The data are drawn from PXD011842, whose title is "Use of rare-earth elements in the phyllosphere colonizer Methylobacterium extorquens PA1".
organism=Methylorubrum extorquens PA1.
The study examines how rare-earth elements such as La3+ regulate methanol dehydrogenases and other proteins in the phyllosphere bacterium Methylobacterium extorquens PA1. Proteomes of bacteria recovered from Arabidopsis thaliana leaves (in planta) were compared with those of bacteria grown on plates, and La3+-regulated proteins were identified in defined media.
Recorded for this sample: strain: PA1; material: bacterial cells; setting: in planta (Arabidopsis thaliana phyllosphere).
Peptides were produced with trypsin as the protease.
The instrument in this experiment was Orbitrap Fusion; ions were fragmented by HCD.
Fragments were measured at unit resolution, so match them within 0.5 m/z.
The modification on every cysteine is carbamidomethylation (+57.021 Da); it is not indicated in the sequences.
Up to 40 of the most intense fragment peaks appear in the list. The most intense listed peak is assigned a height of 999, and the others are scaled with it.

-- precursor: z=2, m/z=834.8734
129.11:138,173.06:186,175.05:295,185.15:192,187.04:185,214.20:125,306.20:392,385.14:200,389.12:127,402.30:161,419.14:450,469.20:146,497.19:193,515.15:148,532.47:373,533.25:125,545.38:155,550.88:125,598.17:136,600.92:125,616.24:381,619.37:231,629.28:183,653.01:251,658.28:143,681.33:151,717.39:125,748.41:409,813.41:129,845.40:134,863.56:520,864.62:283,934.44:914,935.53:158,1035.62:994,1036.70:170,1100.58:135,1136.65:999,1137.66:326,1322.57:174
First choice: GSSDGETTADESLLMR
Confidence: 0.99
Mods: none
Formula: C65H109N19O30S
Calculated monoisotopic mass: 1667.7308 Da
Bond coverage: 11 of 15
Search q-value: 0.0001
Precursor neutral mass: 1667.732 Da
Peaks accounted for:
mz,ion
1136.65,y10+
1035.62,y9+
934.44,y8+
863.56,y7+
419.14,y3+
748.41,y6+
306.20,y2+
616.24,b7-H2O+
532.47,y4+
1137.66,y10+ M+1
175.05,y1+
864.62,y7+ M+1
653.01,y12-H2O++
619.37,y5+
1322.57,y12+
1036.70,y9+ M+1
402.30,y3-NH3+
935.53,y8+ M+1
515.15,b6-H2O+
845.40,y7-H2O+
717.39,b8-H2O+
214.20,b3-H2O+